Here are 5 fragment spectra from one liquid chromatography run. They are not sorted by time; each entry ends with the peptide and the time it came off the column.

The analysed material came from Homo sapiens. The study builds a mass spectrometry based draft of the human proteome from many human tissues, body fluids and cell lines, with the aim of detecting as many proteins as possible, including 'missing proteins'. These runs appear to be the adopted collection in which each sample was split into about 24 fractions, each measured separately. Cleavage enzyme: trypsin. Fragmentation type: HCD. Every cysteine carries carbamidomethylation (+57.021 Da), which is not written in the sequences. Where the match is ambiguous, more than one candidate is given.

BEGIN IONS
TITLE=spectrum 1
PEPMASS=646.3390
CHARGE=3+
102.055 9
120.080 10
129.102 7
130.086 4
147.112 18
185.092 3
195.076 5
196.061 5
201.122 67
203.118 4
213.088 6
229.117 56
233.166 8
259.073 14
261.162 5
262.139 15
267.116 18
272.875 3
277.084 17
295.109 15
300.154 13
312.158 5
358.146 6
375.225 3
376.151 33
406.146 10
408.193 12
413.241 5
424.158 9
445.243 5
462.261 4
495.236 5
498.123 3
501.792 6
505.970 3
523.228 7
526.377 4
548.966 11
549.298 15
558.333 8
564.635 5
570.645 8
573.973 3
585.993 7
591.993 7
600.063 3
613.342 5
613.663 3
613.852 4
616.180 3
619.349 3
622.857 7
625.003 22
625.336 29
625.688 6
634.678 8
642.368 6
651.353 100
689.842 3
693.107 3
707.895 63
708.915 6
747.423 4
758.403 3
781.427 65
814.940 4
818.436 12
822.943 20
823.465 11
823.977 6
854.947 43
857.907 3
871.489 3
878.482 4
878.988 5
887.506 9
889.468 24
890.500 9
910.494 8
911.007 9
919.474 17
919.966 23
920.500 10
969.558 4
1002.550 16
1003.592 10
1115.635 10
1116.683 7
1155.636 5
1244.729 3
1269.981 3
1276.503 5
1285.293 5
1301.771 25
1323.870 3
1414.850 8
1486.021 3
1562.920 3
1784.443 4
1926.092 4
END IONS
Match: VEM[+15.9949]FLGELLAARESLDK (confidence 0.99)
Ions assigned: {"147.11": "y1", "262.14": "y2", "375.23": "y3", "462.26": "y4", "818.44": "y7", "889.47": "y8", "445.24": "y8 2+", "1002.55": "y9", "501.79": "y9 2+", "1115.64": "y10", "558.33": "y10 2+", "622.86": "y11 2+", "651.35": "y12 2+", "707.90": "y13 2+", "781.43": "y14 2+", "854.95": "y15 2+", "919.47": "y16 2+", "229.12": "b2", "376.15": "b3", "523.23": "b4", "129.10": "y1-H2O", "130.09": "y1-NH3", "613.85": "y11-H2O 2+", "822.94": "y15-CH4SO 2+", "358.15": "b3-H2O", "201.12": "a2", "625.00": "precursor-CH4SO 3+", "259.07": "EM[+15.9949]-H2O internal", "267.12": "M[+15.9949]F-CO internal", "277.08": "EM[+15.9949] internal", "295.11": "M[+15.9949]F internal", "300.15": "LGE internal", "408.19": "M[+15.9949]FL internal", "413.24": "LGEL internal", "102.06": "imm(E)", "120.08": "imm(F)", "625.34": "precursor-CH4SO 3+ isotope"}
Eluted at 54.1 min

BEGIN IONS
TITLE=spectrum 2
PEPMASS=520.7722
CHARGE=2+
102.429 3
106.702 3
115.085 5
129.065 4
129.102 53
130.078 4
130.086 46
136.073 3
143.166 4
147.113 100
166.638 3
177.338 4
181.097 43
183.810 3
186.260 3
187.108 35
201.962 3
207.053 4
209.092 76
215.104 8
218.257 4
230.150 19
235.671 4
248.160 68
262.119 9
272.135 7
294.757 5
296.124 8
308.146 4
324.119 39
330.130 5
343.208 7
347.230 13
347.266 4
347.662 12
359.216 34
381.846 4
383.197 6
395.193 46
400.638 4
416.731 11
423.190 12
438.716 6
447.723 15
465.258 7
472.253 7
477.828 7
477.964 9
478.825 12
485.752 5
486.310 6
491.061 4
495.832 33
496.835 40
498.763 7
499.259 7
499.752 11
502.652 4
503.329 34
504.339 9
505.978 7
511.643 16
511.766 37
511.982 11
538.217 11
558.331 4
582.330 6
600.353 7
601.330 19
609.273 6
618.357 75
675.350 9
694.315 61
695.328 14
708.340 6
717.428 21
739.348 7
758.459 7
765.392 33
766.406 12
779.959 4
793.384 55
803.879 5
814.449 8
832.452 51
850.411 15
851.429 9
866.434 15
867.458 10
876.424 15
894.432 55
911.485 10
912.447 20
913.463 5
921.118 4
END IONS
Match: [-17.0265]-QPDVDRVTK (confidence 0.99)
Ions assigned: {"147.11": "y1", "248.16": "y2", "347.23": "y3", "503.33": "y4", "618.36": "y5", "717.43": "y6", "359.22": "y6 2+", "832.45": "y7", "416.73": "y7 2+", "465.26": "y8 2+", "209.09": "b2", "324.12": "b3", "423.19": "b4", "538.22": "b5", "694.32": "b6", "347.66": "b6 2+", "793.38": "b7", "894.43": "b8", "447.72": "b8 2+", "129.10": "y1-H2O", "130.09": "y1-NH3", "230.15": "y2-H2O", "486.31": "y4-NH3", "600.35": "y5-H2O", "601.33": "y5-NH3", "814.45": "y7-H2O", "911.49": "y8-H2O", "876.42": "b8-H2O", "438.72": "b8-H2O 2+", "181.10": "a2", "296.12": "a3", "395.19": "a4", "765.39": "a7", "866.43": "a8", "511.77": "precursor-H2O 2+", "187.11": "DV-CO internal", "215.10": "DV internal", "272.14": "DR internal", "330.13": "DVD internal", "472.25": "DRVT internal"}
Eluted at 23.2 min

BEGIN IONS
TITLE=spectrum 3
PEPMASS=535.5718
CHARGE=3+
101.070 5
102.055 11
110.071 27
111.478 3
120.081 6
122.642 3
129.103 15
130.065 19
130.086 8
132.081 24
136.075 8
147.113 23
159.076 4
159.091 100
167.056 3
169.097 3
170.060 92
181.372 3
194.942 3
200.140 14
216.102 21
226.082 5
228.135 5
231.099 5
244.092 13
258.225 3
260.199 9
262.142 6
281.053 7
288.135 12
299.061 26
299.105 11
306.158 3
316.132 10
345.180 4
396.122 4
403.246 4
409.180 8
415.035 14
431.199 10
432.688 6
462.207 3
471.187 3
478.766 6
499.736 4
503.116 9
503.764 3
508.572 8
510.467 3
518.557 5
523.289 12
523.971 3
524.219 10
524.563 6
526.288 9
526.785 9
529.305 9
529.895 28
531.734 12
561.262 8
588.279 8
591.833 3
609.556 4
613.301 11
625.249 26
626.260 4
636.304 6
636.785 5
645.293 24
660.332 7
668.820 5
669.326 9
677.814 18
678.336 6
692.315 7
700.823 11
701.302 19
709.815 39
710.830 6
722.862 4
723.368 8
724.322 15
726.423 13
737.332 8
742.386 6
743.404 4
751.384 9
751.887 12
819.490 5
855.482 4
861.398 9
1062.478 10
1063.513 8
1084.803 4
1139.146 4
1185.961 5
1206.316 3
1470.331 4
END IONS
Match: WENLSNHVTDM[+15.9949]DK (confidence 0.99)
Ions assigned: {"147.11": "y1", "262.14": "y2", "409.18": "y3", "625.25": "y5", "724.32": "y6", "861.40": "y7", "431.20": "y7 2+", "1062.48": "y9", "531.73": "y9 2+", "588.28": "y10 2+", "645.29": "y11 2+", "709.82": "y12 2+", "316.13": "b2", "129.10": "y1-H2O", "130.09": "y1-NH3", "345.18": "y3-CH4SO", "499.74": "y9-CH4SO 2+", "613.30": "y11-CH4SO 2+", "636.30": "y11-H2O 2+", "636.79": "y11-NH3 2+", "700.82": "y12-H2O 2+", "701.30": "y12-NH3 2+", "432.69": "b7-NH3 2+", "1063.51": "b9-H2O", "288.14": "a2", "529.90": "precursor-NH3 3+", "102.06": "imm(E)", "110.07": "imm(H)", "159.09": "imm(W)"}
Eluted at 26.4 min

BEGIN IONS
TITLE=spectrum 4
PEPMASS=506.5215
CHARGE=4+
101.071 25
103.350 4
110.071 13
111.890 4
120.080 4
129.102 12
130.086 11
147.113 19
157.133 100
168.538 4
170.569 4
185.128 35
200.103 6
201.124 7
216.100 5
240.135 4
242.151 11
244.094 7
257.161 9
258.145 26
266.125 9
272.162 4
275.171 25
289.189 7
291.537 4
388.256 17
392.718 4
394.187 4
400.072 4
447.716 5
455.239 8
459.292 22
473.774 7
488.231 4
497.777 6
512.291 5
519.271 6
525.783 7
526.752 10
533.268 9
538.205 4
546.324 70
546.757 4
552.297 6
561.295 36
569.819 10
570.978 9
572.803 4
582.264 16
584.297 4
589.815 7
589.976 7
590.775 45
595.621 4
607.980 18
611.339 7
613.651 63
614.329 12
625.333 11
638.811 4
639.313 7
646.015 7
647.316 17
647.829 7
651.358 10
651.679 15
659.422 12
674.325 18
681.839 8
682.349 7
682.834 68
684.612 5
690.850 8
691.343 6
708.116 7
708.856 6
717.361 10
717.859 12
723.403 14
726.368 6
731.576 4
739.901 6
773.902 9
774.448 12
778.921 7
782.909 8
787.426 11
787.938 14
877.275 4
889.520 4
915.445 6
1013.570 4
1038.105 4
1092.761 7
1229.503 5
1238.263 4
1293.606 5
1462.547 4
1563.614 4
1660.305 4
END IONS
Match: ALAGHQGRTTQQDLSALQK (confidence 0.99)
Ions assigned: {"147.11": "y1", "275.17": "y2", "388.26": "y3", "459.29": "y4", "546.32": "y5", "659.42": "y6", "774.45": "y7", "723.40": "y13 2+", "787.43": "y14 2+", "570.98": "y15 3+", "589.98": "y16 3+", "613.65": "y17 3+", "651.36": "y18 3+", "185.13": "b2", "561.30": "b11 2+", "625.33": "b12 2+", "682.83": "b13 2+", "782.91": "b15 2+", "129.10": "y1-H2O", "130.09": "y1-NH3", "257.16": "y2-H2O", "258.15": "y2-NH3", "552.30": "b11-H2O 2+", "674.33": "b13-NH3 2+", "773.90": "b15-H2O 2+", "157.13": "a2", "201.12": "LS internal", "216.10": "QD-CO internal", "242.15": "LQ internal", "244.09": "QD internal", "266.13": "HQ internal", "272.16": "LSA internal", "394.19": "AGHQ internal", "101.07": "imm(Q)", "110.07": "imm(H)"}
Eluted at 23.7 min

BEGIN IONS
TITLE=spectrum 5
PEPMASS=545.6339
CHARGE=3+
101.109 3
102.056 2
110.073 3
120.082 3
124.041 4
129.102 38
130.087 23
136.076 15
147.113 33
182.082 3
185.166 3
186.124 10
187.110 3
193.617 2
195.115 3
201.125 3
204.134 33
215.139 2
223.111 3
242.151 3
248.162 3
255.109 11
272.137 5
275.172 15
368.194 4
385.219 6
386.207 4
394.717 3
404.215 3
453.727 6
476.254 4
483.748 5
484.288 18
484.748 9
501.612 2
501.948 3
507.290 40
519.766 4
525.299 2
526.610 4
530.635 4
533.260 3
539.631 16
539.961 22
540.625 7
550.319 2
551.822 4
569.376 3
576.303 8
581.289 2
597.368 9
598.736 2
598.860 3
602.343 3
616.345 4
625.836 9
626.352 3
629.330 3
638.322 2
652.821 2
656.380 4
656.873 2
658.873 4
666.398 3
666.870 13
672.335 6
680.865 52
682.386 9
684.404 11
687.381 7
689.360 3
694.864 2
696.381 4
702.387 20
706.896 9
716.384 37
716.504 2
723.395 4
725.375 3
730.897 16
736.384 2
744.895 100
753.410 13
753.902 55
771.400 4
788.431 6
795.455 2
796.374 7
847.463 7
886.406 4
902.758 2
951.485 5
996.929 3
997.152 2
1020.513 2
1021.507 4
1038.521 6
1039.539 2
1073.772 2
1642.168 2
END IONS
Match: DRLVLSYVREEAGK (confidence 0.99)
Ions assigned: {"147.11": "y1", "204.13": "y2", "275.17": "y3", "404.22": "y4", "533.26": "y5", "689.36": "y6", "788.43": "y7", "394.72": "y7 2+", "951.49": "y8", "476.25": "y8 2+", "1038.52": "y9", "519.77": "y9 2+", "576.30": "y10 2+", "625.84": "y11 2+", "682.39": "y12 2+", "507.29": "y13 3+", "272.14": "b2", "385.22": "b3", "484.29": "b4", "597.37": "b5", "684.40": "b6", "847.46": "b7", "551.82": "b9 2+", "616.35": "b10 2+", "680.87": "b11 2+", "716.38": "b12 2+", "744.90": "b13 2+", "129.10": "y1-H2O", "130.09": "y1-NH3", "186.12": "y2-H2O", "187.11": "y2-NH3", "386.21": "y4-H2O", "672.34": "y6-NH3", "771.40": "y7-NH3", "1020.51": "y9-H2O", "1021.51": "y9-NH3", "255.11": "b2-NH3", "368.19": "b3-NH3", "666.40": "b6-H2O", "736.38": "b13-NH3 2+", "569.38": "a5", "539.63": "precursor-H2O 3+", "539.96": "precursor-NH3 3+", "201.13": "LS internal", "101.11": "imm(K)", "102.06": "imm(E)", "136.08": "imm(Y)"}
Eluted at 34.1 min